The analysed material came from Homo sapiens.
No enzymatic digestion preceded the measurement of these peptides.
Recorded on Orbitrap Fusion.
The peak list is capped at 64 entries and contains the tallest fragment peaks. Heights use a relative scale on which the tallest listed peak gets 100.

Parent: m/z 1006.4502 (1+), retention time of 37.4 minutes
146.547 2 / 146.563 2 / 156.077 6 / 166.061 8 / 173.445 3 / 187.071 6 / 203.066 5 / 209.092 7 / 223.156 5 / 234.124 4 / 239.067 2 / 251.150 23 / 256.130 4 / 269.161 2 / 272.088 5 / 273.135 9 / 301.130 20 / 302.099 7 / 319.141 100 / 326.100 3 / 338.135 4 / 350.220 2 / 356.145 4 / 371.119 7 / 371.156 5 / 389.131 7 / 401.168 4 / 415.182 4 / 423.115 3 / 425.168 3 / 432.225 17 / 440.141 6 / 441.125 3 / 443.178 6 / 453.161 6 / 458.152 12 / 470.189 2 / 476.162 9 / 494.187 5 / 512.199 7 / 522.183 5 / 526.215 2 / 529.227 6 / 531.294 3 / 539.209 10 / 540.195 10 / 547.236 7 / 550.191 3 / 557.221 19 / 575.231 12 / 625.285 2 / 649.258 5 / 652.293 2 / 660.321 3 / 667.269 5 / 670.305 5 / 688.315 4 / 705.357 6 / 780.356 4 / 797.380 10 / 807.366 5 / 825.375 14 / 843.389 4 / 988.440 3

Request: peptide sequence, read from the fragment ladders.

The precursor has m/z 1006.4502 and charge 1+, which gives a neutral mass of 1005.443 Da.

Reading the y ions from the C-terminus, with water plus a proton (19.018) as the start:
y2 319.141: +300.123 = possibly H + Y, or N + W
y3 432.225: +113.084 = L/I
y4 531.294: +99.069 = V
y6 705.357: +174.063 = possibly A + C, or S + S
From the last y ion to the intact peptide (MH+): 301.09 = possibly D + W

The b series goes from the N-terminus, and its starting value is a proton (1.007):
b? 187.071: +186.064 = possibly W, or A + D, or E + G
b? 302.099: +115.028 = D
b? 389.131: +87.032 = S
b? 476.162: +87.031 = S
b? 575.231: +99.069 = V
b? 688.315: +113.084 = L/I
b? 825.375: +137.060 = H
Remaining mass between the last b ion and MH+ - H2O: 163.06 = Y

From these steps alone: [gap 186.064]DSSVLHY. Read L as L or I.

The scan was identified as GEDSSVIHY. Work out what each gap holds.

- GE: calculated 186.064, observed 186.064
Total: 1005.440 Da calculated, 1005.443 Da from the precursor.

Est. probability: 99%
Fragment matches: 187.07 (b2), 203.07 (int DS), 223.16 (int IH-CO), 251.15 (int IH), 301.13 (y2-H2O), 302.10 (b3), 319.14 (y2), 350.22 (int VIH), 371.12 (b4-H2O), 389.13 (b4), 432.23 (y3), 458.15 (b5-H2O), 476.16 (b5), 531.29 (y4), 547.24 (a6), 557.22 (b6-H2O), 575.23 (b6), 660.32 (a7), 670.31 (b7-H2O), 688.32 (b7), 705.36 (y6), 797.38 (a8), 807.37 (b8-H2O), 825.38 (b8), 988.44 (p-H2O)